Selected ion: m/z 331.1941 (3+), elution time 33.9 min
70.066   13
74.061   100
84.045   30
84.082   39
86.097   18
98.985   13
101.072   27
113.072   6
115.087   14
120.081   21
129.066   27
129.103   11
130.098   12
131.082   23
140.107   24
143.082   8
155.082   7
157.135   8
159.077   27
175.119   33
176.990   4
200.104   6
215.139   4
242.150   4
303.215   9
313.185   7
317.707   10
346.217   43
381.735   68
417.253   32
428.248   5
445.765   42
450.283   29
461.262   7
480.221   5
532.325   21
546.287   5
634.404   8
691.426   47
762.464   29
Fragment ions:
- a1+, 74.061
- Imm-K-NH3, 84.082
- internal-GA-CO, 101.072
- internal-AA-CO, 115.087
- Imm-F, 120.081
- internal-GA, 129.066
- a2+, 131.082
- internal-AA, 143.082
- b2+, 159.077
- y1+, 175.119
- internal-GAA, 200.104
- internal-GK(prop), 242.150
- y2+, 303.215
- internal-AGK(prop), 313.185
- y4++, 317.707
- y5++, 346.217
- y6++, 381.735
- y7++, 417.253
- y8++, 445.765
- y3+, 450.283
- y4+, 634.404
- y5+, 691.426
- y6+, 762.464
Putative peptide: TGAAGK(prop)FKR [fairly confident]
Calculated monoisotopic mass: 990.5611 Da
Bond coverage: 8 of 8
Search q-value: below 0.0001
Protein: Flap endonuclease 1 (FEN1, P39748)
Location: 370-378
Order not fixed by the main ion series: none

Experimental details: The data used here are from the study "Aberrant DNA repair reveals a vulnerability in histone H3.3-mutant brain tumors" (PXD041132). Source species: Homo sapiens. Recorded for this sample: strain: U2OS; material: cells (histone gel bands from total extract). Proteins were subjected to digestion with trypsin. For these measurements the instrument was Q Exactive HF and fragmentation was done by HCD.